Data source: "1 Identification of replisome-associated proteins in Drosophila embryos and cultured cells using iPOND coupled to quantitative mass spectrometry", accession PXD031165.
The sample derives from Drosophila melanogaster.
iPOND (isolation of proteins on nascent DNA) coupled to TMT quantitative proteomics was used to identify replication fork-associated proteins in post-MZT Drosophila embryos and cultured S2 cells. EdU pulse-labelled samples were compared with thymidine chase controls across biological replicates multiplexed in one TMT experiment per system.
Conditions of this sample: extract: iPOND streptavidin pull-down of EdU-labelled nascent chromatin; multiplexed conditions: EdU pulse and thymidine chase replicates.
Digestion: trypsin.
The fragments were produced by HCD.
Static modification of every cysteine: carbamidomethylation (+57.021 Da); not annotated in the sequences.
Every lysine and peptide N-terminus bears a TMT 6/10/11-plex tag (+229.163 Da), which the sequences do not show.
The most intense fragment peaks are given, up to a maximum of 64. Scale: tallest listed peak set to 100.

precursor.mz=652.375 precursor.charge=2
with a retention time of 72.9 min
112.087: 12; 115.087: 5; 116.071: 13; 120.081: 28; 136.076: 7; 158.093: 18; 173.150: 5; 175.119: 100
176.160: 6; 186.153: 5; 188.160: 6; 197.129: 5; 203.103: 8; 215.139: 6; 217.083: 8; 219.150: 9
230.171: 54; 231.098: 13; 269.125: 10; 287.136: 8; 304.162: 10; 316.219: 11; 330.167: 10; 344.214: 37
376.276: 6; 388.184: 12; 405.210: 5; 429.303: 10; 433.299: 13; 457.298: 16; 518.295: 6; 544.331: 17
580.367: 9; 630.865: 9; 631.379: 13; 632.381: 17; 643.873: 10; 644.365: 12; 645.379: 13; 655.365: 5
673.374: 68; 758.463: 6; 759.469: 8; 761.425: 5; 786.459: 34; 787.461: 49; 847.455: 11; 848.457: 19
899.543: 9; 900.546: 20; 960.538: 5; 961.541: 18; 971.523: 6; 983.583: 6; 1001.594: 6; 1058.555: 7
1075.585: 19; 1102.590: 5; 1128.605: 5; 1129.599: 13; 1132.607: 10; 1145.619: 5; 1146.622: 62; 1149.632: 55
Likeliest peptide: NLSELLTER
Estimated probability: 99%
PTMs: only the fixed ones
Theoretical neutral mass: 1302.7346 Da
Cleavages seen: 8 of 8
Measured neutral mass: 1302.735 Da
Peak annotations:
112.087: R-NH3 immonium
158.093: y1-NH3
175.119: y1
230.171: intact tag
287.136: y2-NH3
304.162: y2
316.219: a1
330.167: internal LSE
344.214: b1
388.184: y3-NH3
405.210: y3
429.303: a2
457.298: b2
518.295: y4
544.331: b3
631.379: y5
645.379: a4
655.365: b4-H2O
673.374: b4
758.463: a5
786.459: b5
847.455: y7
899.543: b6
960.538: y8